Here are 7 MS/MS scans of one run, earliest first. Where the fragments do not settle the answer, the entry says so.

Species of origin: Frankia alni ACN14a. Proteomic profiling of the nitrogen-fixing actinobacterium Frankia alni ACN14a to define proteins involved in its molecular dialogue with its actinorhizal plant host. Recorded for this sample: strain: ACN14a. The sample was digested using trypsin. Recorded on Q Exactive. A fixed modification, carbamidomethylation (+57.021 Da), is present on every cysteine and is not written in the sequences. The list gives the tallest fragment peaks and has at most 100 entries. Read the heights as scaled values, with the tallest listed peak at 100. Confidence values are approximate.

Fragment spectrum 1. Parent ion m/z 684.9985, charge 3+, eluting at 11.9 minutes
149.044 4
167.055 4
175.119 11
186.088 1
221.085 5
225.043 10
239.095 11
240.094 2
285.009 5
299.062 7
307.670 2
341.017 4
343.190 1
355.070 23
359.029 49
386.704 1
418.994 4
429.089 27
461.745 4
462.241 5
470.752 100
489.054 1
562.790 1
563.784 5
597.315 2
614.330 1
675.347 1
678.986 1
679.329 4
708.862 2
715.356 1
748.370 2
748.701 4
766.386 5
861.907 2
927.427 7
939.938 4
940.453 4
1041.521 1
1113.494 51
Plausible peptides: unassigned

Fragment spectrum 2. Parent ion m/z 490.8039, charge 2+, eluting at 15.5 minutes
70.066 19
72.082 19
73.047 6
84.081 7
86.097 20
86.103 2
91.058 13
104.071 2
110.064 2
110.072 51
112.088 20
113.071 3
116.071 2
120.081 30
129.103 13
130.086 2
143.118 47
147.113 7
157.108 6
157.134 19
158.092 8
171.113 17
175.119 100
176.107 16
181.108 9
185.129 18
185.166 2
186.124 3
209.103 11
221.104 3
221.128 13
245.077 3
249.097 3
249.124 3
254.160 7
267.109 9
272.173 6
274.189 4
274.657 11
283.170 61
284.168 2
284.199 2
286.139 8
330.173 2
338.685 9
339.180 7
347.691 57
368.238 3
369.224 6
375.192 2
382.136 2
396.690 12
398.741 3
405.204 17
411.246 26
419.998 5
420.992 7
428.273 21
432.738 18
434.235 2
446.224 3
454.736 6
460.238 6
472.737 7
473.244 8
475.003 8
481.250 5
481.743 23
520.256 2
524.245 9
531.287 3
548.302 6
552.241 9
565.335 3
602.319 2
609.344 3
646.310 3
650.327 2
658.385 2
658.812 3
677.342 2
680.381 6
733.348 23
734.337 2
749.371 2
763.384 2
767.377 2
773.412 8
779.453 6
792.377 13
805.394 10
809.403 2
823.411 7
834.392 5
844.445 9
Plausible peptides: {"AIVATRPPR": "50%", "anything else": "50%"}
Fragment annotation: 70.066: imm(P), 72.082: imm(V), 86.097: imm(L/I), 112.088: imm(R-NH3), 157.108: y1-H2O, 157.134: a2, 158.092: y1-NH3, 175.119: y1, 185.129: b2, 254.160: y2-H2O, 272.173: y2, 284.199: b3, 369.224: y3, 398.741: y7(2+), 609.344: y5-NH3, 680.381: y6-NH3, 779.453: y7-NH3

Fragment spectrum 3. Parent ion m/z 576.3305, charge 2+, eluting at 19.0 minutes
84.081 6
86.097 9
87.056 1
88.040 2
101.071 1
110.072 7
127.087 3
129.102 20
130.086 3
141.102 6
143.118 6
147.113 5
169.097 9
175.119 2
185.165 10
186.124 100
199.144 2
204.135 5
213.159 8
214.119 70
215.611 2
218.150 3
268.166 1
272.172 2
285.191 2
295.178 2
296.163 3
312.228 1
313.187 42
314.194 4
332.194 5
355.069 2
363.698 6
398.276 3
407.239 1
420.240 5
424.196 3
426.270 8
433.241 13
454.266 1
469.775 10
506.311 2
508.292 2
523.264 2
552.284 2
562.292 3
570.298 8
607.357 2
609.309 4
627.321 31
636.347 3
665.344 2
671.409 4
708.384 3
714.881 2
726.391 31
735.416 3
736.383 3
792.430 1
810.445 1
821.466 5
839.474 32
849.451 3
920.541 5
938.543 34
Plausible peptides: none found

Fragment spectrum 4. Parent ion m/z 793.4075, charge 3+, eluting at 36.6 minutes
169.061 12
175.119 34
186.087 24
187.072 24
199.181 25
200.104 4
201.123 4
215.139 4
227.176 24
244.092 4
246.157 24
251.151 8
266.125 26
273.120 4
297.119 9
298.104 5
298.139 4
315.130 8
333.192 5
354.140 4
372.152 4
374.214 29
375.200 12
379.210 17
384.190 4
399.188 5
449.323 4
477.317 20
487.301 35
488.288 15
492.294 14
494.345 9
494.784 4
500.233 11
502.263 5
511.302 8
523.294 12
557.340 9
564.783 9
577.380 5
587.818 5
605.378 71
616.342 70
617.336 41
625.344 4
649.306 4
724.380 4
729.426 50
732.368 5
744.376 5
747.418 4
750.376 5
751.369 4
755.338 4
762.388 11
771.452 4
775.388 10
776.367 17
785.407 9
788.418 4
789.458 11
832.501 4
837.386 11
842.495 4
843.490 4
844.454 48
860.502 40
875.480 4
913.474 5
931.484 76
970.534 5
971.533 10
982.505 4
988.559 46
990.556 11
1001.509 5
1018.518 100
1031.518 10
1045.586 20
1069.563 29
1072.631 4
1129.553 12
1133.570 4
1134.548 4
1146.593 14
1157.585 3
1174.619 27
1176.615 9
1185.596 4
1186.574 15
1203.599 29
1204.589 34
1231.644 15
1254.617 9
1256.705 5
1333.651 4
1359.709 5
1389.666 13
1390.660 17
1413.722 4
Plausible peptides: {"ILIHQPSAQGEGQSSDIEIQAR isolated at M+1": "90%"}
Fragment annotation: 169.061: internal GE-H2O, 175.119: y1, 186.087: internal QG, 187.072: internal GE, 199.181: a2, 200.104: internal AQ, 227.176: b2, 244.092: internal GEG, 246.157: y2, 251.151: internal IH, 266.125: internal HQ, 273.120: internal GQS, 297.119: internal QGE-H2O, 315.130: internal QGE, 372.152: internal QGEG, 374.214: y3, 379.210: internal IHQ, 384.190: internal QPSA, 449.323: a4, 477.317: b4, 487.301: y4, 492.294: internal LIHQ, 494.784: b9(2+), 523.294: b10(2+), 564.783: y10-H2O(2+), 577.380: a5, 587.818: b11(2+), 605.378: b5, 616.342: y5, 729.426: y6, 771.452: b7-H2O, 789.458: b7, 832.501: a8, 842.495: b8-H2O, 844.454: y7, 860.502: b8, 913.474: y8-H2O, 931.484: y8, 971.533: b9-NH3, 988.559: b9, 1018.518: y9, 1045.586: b10, 1129.553: y10-NH3, 1157.585: b11-NH3, 1174.619: b11, 1185.596: y11-H2O, 1186.574: y11-NH3, 1203.599: y11, 1231.644: b12, 1359.709: b13, 1389.666: y13, 1390.660: y13+i

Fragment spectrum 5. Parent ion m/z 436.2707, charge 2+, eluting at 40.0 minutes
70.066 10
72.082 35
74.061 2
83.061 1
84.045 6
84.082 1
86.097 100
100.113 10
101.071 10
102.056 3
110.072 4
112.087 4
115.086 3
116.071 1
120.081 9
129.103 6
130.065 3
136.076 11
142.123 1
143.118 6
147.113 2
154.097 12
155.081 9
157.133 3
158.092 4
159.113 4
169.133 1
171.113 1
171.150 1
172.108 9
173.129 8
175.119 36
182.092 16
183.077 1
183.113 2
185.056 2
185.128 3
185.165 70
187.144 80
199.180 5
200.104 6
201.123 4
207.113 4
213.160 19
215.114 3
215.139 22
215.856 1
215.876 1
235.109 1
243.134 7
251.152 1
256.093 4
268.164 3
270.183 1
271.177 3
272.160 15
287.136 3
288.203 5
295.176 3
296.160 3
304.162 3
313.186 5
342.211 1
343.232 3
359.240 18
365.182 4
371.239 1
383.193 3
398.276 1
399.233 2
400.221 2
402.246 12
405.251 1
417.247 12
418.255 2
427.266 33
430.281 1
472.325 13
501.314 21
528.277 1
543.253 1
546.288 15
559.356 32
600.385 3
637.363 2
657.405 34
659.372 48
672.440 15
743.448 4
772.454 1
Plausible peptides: {"QALSLALR": "95%"}
Fragment annotation: 84.045: imm(Q-NH3), 86.097: imm(L/I), 101.071: a1, 112.087: imm(R-NH3), 158.092: y1-NH3, 172.108: a2, 175.119: y1, 182.092: b2-H2O, 183.077: b2-NH3, 200.104: b2, 271.177: y2-NH3, 288.203: y2, 295.176: b3-H2O, 296.160: b3-NH3, 313.186: b3, 342.211: y3-NH3, 359.240: y3, 383.193: b4-NH3, 400.221: b4, 427.266: p-H2O(2+), 472.325: y4, 559.356: y5, 672.440: y6
Probable second peptide in the scan: TLGVVGLGR, charge 2, m/z 436.27; its peaks: 215.139: b2, 272.160: b3, 402.246: y4, 501.314: y5, 600.385: y6, 657.405: y7

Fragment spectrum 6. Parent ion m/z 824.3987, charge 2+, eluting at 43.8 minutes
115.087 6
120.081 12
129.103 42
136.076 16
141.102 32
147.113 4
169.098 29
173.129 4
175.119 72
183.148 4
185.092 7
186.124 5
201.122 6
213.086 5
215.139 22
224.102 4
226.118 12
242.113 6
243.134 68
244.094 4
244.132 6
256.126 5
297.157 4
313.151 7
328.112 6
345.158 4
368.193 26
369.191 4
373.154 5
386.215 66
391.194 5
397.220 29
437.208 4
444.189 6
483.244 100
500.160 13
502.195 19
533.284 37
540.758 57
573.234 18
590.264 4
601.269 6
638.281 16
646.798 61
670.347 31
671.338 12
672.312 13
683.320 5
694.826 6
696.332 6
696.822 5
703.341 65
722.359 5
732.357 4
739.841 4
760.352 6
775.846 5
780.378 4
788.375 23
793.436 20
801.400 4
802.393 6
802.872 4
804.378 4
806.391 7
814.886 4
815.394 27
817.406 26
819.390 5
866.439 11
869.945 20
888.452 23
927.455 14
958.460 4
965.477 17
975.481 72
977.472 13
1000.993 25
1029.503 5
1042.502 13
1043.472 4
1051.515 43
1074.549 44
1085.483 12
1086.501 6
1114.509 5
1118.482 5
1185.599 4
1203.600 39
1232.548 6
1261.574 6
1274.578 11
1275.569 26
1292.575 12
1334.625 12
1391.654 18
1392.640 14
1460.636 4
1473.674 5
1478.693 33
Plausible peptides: {"APSGMEVSAFHFPNR isolated at M+1": "90%"}
Fragment annotation: 120.081: imm(F), 141.102: a2, 169.098: b2, 175.119: y1, 224.102: internal PSG-H2O, 242.113: internal PSG, 256.126: b3, 313.151: b4, 369.191: y3-NH3, 373.154: internal PSGM, 386.215: y3, 444.189: b5, 502.195: internal PSGME, 533.284: y4, 573.234: b6, 601.269: internal PSGMEV, 670.347: y5, 672.312: b7, 696.332: y12(2+), 739.841: y13(2+), 788.375: y14(2+), 814.886: p-H2O(2+), 815.394: p-H2O(2+)+i, 817.406: y6, 888.452: y7, 958.460: y8-NH3, 975.481: y8, 1074.549: y9, 1086.501: a11, 1114.509: b11, 1185.599: y10-H2O, 1203.600: y10, 1261.574: b12, 1334.625: y11, 1391.654: y12, 1478.693: y13

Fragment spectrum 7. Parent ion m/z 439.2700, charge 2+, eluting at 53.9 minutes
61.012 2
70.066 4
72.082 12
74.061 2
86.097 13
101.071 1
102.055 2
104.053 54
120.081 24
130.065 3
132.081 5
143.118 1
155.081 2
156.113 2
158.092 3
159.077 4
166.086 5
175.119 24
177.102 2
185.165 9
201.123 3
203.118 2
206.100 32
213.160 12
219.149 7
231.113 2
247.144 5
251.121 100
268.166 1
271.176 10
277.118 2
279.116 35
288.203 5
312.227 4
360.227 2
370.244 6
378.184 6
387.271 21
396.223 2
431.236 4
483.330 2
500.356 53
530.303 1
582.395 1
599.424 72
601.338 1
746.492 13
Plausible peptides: unidentified